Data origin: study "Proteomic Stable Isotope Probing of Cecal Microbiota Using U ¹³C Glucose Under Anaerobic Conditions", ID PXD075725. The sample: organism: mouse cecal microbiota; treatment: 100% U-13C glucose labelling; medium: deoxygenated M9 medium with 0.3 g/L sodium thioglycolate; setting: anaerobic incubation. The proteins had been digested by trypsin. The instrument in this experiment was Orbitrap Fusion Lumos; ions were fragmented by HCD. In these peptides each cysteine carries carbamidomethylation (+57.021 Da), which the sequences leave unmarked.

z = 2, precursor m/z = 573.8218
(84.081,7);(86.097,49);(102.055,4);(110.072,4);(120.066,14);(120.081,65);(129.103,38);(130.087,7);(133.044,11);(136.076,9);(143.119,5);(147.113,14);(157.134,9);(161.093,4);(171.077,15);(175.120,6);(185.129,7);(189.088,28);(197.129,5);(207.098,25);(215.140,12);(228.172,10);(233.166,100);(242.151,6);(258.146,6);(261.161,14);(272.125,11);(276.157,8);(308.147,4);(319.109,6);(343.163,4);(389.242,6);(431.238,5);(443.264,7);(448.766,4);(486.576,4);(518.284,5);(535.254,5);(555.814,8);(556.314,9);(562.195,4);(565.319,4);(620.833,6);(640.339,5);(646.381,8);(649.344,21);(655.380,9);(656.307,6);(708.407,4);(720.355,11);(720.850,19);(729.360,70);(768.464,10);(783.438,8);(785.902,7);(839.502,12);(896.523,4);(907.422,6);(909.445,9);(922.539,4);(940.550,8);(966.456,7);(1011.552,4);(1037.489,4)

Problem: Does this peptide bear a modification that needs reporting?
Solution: None.

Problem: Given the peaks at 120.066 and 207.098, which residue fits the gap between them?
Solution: The gap is 87.032, which matches serine (S), residue mass 87.032.

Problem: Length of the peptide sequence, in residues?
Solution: Residue count: 12.

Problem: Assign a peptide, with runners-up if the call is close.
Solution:
#1 VKVGDGVIATST (high, 99%)

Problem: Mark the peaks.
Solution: 84.081 [imm(K-NH3)], 86.097 [imm(L/I)], 102.055 [y1-H2O], 120.066 [y1], 189.088 [y2-H2O], 207.098 [y2], 228.172 [b2], 272.125 [int VGD], 308.147 [y3], 556.314 [b6], 655.380 [b7], 768.464 [b8], 839.502 [b9], 922.539 [b10-H2O], 940.550 [b10]

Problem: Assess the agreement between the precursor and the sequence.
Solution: That is an error of -0.1 ppm, since the calculated m/z is 573.8219.